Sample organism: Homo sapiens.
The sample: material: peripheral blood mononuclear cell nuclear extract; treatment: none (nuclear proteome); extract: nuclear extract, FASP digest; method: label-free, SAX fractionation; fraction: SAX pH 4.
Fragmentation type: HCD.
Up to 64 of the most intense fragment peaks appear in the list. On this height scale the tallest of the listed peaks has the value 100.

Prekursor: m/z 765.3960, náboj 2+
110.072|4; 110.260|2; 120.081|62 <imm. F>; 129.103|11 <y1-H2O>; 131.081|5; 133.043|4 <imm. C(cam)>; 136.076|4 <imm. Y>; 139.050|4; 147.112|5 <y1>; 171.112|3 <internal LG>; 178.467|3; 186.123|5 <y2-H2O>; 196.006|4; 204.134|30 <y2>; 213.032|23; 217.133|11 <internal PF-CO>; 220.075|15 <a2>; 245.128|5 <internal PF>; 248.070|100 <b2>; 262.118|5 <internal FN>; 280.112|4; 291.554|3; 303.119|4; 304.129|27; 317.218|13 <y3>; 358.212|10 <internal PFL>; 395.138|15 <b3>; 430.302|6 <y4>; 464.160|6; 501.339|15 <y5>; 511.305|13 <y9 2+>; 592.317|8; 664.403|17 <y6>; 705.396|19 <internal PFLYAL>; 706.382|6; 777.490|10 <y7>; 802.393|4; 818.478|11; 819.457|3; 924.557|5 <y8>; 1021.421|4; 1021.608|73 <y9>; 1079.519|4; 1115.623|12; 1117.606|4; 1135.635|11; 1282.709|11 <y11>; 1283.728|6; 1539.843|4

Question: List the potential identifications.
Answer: {"SC[Carbamidomethyl]FNPFLYALLGK": 0.99}

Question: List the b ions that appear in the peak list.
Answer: b2 and b3.

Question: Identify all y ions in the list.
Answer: y1, y2, y3, y4, y5, y6, y7, y8, y9 and y11.

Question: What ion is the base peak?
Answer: Assignment for m/z 248.070: b2, i.e. the first 2 residues (SC), charge 1+.